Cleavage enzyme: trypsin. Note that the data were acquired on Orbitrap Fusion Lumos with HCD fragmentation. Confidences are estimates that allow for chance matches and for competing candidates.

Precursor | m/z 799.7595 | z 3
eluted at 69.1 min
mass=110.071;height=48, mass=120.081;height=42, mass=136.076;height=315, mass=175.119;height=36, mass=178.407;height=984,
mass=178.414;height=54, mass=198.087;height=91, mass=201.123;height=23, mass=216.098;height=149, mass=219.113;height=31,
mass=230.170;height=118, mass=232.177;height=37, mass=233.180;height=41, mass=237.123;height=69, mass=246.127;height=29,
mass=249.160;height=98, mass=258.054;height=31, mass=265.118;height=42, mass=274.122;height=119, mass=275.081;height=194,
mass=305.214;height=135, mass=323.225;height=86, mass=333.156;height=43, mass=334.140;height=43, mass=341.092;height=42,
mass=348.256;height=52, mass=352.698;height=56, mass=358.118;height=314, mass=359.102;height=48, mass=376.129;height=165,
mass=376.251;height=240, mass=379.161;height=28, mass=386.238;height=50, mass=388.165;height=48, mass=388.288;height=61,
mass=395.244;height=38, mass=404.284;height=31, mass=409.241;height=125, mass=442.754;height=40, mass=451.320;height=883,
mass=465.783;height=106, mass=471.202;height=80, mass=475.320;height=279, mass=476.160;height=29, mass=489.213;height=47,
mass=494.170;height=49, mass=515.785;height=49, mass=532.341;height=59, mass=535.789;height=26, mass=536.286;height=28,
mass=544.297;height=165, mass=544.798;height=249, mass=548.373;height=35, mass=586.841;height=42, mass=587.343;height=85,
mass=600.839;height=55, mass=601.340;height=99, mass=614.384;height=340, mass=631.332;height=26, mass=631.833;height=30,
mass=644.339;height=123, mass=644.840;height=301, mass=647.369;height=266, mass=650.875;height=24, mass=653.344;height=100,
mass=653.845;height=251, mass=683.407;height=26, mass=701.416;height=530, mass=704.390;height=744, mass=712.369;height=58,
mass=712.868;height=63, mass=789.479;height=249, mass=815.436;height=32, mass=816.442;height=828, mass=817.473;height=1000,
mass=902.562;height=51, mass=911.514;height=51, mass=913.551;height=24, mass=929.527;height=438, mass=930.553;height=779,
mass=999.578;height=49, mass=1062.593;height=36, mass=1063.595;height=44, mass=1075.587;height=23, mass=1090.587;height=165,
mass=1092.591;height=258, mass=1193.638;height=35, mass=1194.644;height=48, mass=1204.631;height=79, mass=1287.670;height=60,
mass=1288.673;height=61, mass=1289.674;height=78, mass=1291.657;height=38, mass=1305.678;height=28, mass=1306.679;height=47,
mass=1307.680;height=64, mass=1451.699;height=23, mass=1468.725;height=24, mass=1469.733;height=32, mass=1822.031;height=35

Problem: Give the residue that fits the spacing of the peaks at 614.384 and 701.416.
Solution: The gap comes to 87.032. The residue that fits is serine (S), residue mass 87.032.

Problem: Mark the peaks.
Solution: b6 (817.473), y1 (451.320), y4 (816.442), b7 (930.553), b5 (704.390), y3 (701.416), y5 (929.527), y2 (614.384), imm(Y) (136.076), int(C[Carbamidomethyl]NT-H2O) (358.118), b2 (475.320), b4 (647.369), y6 (1092.591), a6 (789.479), b1 (376.251), int(C[Carbamidomethyl]N) (275.081), b8 (1090.587), int(C[Carbamidomethyl]NT) (376.129), int(NT) (216.098), tag ion (305.214), int(LC[Carbamidomethyl]) (274.122), int(NT-H2O) (198.087), b9 (1204.631), y8-H2O (1289.674), int(TY-CO) (237.123), y8 (1307.680), b10-H2O M+1 (1288.673), b10-H2O (1287.670), b3 (532.341), a1 (348.256), y5-H2O (911.514), a7 (902.562), int(LC[Carbamidomethyl]N) (388.165), y7 M+1 (1194.644), int(LC[Carbamidomethyl]NT) (489.213), a8 M+1 (1063.595), int(TY) (265.118), a8 (1062.593), y7 (1193.638), int(LC[Carbamidomethyl]-CO) (246.127), b10 (1305.678), int(NTY) (379.161), y3-H2O (683.407)

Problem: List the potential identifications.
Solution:
1) [TMTpro]-AVGDGILC[Carbamidomethyl]NTYIDSYK[TMTpro] | 0.99